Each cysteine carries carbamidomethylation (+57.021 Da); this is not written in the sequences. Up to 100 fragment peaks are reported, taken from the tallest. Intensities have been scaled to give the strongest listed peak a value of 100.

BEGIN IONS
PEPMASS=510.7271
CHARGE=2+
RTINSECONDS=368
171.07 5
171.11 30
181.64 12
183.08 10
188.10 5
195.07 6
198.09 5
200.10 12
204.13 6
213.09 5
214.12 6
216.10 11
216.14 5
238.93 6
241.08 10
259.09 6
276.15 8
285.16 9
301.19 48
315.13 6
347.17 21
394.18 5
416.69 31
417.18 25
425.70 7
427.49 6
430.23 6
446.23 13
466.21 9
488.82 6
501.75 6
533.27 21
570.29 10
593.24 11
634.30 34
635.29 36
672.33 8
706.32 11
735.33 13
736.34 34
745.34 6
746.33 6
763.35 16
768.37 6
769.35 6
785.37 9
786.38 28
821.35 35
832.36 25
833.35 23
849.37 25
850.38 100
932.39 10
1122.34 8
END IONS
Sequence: AQDLSDDEK
Probability: 0.90
Other contenders: none
Modifications: none | Elemental formula: C40H65N11O20 | Calculated mass: 1019.4407 Da | Mass error: -1.1 ppm | Matched intensity: 14% | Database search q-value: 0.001 | Protein's organism: Saccharomyces cerevisiae
Identified fragments: 183.08 = b2-NH3, 200.10 = b2, 276.15 = y2, 315.13 = b3, 466.21 = y8-H2O++, 593.24 = y5, 706.32 = y6, 821.35 = y7, 932.39 = y8-NH3
Probably co-isolated: AVNTGM[Oxidation]EPGK (2+), giving 171.11 = b2, 204.13 = y2, 285.16 = b3, 301.19 = y3, 735.33 = y7, 849.37 = y8

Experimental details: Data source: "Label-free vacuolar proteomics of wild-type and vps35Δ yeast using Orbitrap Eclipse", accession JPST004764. The sample originates from Saccharomyces cerevisiae. Sample conditions: strain: BY4741; material: isolated vacuoles; genotype: vps35 deletion; time: stationary phase. Enzyme: trypsin. Fragmentation was carried out by HCD, with Orbitrap Eclipse as the instrument.